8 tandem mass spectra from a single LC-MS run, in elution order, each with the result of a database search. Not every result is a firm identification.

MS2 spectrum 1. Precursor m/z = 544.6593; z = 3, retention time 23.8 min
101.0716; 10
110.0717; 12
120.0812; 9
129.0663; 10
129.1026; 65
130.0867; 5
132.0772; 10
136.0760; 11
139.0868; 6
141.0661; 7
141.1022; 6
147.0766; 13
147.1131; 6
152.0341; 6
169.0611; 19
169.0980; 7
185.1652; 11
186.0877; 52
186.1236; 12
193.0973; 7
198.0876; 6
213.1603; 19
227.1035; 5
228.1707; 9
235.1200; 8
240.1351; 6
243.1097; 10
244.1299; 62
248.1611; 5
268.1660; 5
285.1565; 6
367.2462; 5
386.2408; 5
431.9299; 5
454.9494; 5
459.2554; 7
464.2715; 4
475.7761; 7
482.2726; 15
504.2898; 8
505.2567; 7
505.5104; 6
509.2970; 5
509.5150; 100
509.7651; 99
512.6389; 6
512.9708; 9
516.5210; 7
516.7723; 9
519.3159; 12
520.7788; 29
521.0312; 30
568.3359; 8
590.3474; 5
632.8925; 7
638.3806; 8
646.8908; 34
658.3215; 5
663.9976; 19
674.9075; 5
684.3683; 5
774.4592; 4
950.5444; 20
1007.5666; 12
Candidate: GQVLVK(+57.02)PGSVKPHTK, probability 65%; else GQVLVKPGSVK(+57.02)PHTK, probability 5%
Peak assignments (top candidate): y1 = 147.1131, y2 = 248.1611, y4 = 482.2726, y9 = 950.5444, y9(2+) = 475.7761, y10(2+) = 568.3359, b2 = 186.0877, b3 = 285.1565, y1-18 = 129.1026, y1-17 = 130.0867, b2-17 = 169.0611, immonium Q = 101.0716, immonium H = 110.0717

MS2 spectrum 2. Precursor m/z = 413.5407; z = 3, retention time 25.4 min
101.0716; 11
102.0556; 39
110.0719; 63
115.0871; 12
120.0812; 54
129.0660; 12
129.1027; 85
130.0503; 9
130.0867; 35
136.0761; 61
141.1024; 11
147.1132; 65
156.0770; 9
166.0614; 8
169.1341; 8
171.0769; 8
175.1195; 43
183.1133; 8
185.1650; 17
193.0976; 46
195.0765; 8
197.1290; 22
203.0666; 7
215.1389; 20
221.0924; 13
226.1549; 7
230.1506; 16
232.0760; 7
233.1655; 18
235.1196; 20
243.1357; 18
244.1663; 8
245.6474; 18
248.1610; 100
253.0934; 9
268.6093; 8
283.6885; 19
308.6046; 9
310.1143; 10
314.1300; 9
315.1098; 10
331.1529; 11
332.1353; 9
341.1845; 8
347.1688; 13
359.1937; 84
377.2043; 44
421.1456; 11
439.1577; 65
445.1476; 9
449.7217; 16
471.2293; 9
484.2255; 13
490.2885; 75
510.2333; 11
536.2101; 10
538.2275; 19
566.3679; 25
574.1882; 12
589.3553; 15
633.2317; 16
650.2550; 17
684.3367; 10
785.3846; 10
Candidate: NPHN(+0.98)GEVIETK, probability 80%; else N(+0.98)PHNGEVIETK, probability 10%
Peak assignments (top candidate): y1 = 147.1132, y2 = 248.1610, y3 = 377.2043, y4 = 490.2885, y4(2+) = 245.6474, y5 = 589.3553, b6 = 650.2550, y1-18 = 129.1027, y1-17 = 130.0867, y2-18 = 230.1506, y3-18 = 359.1937, b2-17 = 195.0765, b3-18 = 331.1529, b3-17 = 332.1353, b6-17 = 633.2317, internal IE-28 = 215.1389, internal PH = 235.1196, internal IE = 243.1357, internal HN(+0.98) = 253.0934, internal HN(+0.98)G = 310.1143, internal HN(+0.98)GE = 439.1577, internal PHN(+0.98)GE = 536.2101, immonium E = 102.0556, immonium H = 110.0719

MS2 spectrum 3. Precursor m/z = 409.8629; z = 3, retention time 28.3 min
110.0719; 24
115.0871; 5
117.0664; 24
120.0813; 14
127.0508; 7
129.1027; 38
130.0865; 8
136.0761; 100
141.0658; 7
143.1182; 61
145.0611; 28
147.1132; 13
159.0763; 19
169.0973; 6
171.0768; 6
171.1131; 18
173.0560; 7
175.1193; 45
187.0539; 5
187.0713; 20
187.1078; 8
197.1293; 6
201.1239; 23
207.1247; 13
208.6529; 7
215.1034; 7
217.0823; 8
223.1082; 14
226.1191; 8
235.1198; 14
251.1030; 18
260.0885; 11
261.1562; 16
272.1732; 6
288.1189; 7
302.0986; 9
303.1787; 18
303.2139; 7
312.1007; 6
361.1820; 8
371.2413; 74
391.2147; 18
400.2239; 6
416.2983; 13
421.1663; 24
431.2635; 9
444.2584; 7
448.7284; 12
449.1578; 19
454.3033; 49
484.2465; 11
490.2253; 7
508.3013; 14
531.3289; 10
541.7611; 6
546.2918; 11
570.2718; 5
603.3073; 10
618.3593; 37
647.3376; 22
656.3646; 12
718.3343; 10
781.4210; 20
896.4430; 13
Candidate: SGDADYSDLKR at M+1, probability 99%
Peak assignments: y1 = 175.1193, y2 = 303.2139, y3 = 416.2983, y3(2+) = 208.6529, y4 = 531.3289, y5 = 618.3593, y6 = 781.4210, y6(2+) = 391.2147, y7 = 896.4430, y7(2+) = 448.7284, y8(2+) = 484.2465, y9(2+) = 541.7611, y10(2+) = 570.2718, b2 = 145.0611, b3 = 260.0885, b2-18 = 127.0508, a2 = 117.0664, internal DAD = 302.0986, immonium Y = 136.0761

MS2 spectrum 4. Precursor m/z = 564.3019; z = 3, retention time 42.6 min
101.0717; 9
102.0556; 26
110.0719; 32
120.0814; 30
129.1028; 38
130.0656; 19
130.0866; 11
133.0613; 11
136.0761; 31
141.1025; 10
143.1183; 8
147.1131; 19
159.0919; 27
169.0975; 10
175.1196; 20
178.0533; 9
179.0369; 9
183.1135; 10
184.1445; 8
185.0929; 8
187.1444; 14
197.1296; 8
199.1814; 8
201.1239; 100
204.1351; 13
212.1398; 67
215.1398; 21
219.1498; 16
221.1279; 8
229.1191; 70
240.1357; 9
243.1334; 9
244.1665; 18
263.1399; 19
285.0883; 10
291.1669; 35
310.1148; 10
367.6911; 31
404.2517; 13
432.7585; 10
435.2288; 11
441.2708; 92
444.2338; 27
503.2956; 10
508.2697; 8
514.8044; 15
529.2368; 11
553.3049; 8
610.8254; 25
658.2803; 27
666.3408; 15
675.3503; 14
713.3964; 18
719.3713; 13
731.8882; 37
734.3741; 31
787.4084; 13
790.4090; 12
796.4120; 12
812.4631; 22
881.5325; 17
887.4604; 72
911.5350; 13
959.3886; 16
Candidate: VELEN(+0.98)GHVVTAHISGK, probability 98%
Peak assignments: y1 = 147.1131, y2 = 204.1351, y3 = 291.1669, y4 = 404.2517, y7 = 713.3964, y8 = 812.4631, y9 = 911.5350, y12(2+) = 610.8254, y13(2+) = 675.3503, y14(2+) = 731.8882, y15(2+) = 796.4120, b2 = 229.1191, y1-18 = 129.1028, y1-17 = 130.0866, y13-18(2+) = 666.3408, y15-18(2+) = 787.4084, a2 = 201.1239, internal N(+0.98)GH = 310.1148, immonium E = 102.0556, immonium H = 110.0719

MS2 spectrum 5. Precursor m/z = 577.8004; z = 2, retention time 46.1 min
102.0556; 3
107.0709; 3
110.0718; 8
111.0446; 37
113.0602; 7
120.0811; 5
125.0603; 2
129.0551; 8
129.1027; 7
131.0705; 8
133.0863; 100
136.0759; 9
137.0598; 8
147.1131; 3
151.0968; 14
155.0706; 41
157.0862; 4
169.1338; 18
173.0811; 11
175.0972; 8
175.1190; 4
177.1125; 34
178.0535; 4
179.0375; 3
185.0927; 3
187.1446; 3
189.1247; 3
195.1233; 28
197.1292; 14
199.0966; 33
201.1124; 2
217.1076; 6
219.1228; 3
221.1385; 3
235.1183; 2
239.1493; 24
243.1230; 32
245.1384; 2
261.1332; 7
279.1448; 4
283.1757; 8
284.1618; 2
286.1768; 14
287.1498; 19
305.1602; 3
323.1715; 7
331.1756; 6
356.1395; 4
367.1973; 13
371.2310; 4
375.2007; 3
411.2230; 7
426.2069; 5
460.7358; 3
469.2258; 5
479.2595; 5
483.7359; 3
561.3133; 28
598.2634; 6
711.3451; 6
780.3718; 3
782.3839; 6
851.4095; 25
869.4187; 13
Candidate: M(+15.99)AHIELASPVA, probability 90%
Peak assignments: y2 = 189.1247, y3 = 286.1768, b3 = 356.1395, b4 = 469.2258, b5 = 598.2634, b6 = 711.3451, b7 = 782.3839, b8 = 869.4187, b9(2+) = 483.7359, b8-18 = 851.4095, b8-18(2+) = 426.2069, immonium E = 102.0556, immonium H = 110.0718

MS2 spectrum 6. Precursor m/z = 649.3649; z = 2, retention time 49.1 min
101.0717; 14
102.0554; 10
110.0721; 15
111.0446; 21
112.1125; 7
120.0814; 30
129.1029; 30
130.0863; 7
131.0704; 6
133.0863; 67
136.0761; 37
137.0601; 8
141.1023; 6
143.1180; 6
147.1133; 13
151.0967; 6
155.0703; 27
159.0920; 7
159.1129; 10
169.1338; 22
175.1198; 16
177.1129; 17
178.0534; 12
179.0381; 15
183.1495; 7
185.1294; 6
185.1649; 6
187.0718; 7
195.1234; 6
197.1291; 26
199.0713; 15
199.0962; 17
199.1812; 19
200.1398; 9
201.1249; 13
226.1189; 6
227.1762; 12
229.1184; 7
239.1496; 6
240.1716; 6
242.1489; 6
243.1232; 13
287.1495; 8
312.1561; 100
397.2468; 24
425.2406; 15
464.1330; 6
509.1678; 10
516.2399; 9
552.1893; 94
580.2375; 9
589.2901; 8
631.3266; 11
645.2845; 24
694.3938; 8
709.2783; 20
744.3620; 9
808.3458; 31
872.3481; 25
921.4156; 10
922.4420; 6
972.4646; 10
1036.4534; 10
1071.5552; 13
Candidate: IIVDLNASPEAR, probability 55%
Peak assignments: y1 = 175.1198, y7 = 744.3620, y9 = 972.4646, y10 = 1071.5552, b2 = 227.1762, a2 = 199.1812, immonium E = 102.0554

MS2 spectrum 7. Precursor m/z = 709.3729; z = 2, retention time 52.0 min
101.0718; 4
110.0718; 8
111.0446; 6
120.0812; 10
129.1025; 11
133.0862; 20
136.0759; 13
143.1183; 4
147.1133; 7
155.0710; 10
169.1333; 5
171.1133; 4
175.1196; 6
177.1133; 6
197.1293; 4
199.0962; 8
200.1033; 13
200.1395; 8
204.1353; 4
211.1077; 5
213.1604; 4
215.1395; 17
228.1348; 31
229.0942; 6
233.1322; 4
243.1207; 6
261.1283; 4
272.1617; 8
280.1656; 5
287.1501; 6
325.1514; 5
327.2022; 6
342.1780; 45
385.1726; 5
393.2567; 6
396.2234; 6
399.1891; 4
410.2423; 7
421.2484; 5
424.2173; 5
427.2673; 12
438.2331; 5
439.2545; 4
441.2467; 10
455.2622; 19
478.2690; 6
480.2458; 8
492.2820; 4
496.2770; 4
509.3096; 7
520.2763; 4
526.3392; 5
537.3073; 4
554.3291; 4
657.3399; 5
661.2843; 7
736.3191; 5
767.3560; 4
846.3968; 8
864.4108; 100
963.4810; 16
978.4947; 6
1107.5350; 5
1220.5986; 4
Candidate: LNNLVPGTEFEGK, probability 99%
Peak assignments: y1 = 147.1133, y2 = 204.1353, y4 = 480.2458, y7 = 767.3560, y8 = 864.4108, y9 = 963.4810, b2 = 228.1348, b3 = 342.1780, b4 = 455.2622, b5 = 554.3291, y1-18 = 129.1025, y8-18 = 846.3968, b2-17 = 211.1077, b3-17 = 325.1514, b4-17 = 438.2331, b5-17 = 537.3073, a2 = 200.1395, a4 = 427.2673, a5 = 526.3392, internal VP-28 = 169.1333, internal VP = 197.1293, internal LV = 213.1604, internal NN = 229.0942, internal NLV = 327.2022, internal PGTE = 385.1726, internal NNLV = 441.2467, internal PGTEFE = 661.2843, immonium F = 120.0812

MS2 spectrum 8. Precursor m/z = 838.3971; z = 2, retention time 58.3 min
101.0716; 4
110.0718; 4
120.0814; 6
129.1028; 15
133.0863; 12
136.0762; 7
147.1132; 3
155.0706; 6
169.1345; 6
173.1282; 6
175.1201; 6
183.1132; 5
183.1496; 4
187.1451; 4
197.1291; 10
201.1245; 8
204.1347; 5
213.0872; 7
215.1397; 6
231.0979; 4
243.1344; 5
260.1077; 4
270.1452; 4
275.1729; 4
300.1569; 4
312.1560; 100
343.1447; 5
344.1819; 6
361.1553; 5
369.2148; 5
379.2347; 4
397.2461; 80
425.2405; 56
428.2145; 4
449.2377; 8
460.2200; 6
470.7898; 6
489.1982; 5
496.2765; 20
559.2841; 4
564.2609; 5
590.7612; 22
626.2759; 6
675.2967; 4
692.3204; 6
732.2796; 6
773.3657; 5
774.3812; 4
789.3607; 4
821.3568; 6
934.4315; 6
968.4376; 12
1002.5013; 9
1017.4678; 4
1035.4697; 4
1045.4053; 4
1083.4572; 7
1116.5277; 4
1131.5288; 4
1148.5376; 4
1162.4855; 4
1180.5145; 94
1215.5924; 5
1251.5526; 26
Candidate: (+26.02)-LGDIAPDFEQDSSAGK, probability 90%
Peak assignments: y1 = 147.1132, y2 = 204.1347, y3 = 275.1729, y5 = 449.2377, y6 = 564.2609, y7 = 692.3204, y8 = 821.3568, y9 = 968.4376, y10 = 1083.4572, y11 = 1180.5145, y11(2+) = 590.7612, y12 = 1251.5526, y12(2+) = 626.2759, b2 = 197.1291, b3 = 312.1560, b4 = 425.2405, b5 = 496.2765, y1-18 = 129.1028, y7-17 = 675.2967, y11-18 = 1162.4855, a2 = 169.1345, a4 = 397.2461, internal PD = 213.0872, internal DIA = 300.1569, internal PDFE = 489.1982, immonium Q = 101.0716, immonium F = 120.0814

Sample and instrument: Protein cleavage by trypsin. Mass spectrometer Q Exactive, fragmentation HCD.